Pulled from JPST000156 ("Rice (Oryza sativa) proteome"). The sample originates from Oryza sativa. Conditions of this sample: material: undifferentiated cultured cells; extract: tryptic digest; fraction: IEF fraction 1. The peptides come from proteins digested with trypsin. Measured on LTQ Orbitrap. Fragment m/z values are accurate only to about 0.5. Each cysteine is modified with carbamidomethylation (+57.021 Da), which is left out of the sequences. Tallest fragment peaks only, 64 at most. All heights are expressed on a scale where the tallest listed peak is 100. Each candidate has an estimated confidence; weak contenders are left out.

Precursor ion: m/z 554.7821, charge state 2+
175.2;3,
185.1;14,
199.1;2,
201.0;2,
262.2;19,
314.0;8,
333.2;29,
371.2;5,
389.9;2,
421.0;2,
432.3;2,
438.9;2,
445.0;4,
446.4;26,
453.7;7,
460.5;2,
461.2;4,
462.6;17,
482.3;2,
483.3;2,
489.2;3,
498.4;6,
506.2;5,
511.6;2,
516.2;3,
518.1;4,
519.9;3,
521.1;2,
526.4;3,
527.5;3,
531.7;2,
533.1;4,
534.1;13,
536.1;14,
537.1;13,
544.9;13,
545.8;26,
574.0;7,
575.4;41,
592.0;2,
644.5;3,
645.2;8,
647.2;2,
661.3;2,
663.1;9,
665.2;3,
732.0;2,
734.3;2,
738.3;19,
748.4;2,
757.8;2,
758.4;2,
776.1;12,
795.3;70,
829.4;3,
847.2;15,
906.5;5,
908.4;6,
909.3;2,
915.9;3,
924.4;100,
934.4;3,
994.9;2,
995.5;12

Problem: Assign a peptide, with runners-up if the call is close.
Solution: IAEGYELASR, 0.99

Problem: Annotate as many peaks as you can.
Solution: y1 = 175.2, b2 = 185.1, y2 = 262.2, b3 = 314.0, y3 = 333.2, b4 = 371.2, y4 = 446.4, y8^2 = 462.6, y9^2 = 498.4, a5 = 506.2, b5-18 = 516.2, b5 = 534.1, precursor-18^2 = 545.8, y5 = 575.4, b6-18 = 645.2, b6 = 663.1, y6 = 738.3, b7-18 = 758.4, b7 = 776.1, y7 = 795.3, b8-18 = 829.4, b8 = 847.2, y8 = 924.4, b9 = 934.4, y9 = 995.5

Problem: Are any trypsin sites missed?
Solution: Missed cleavages: none.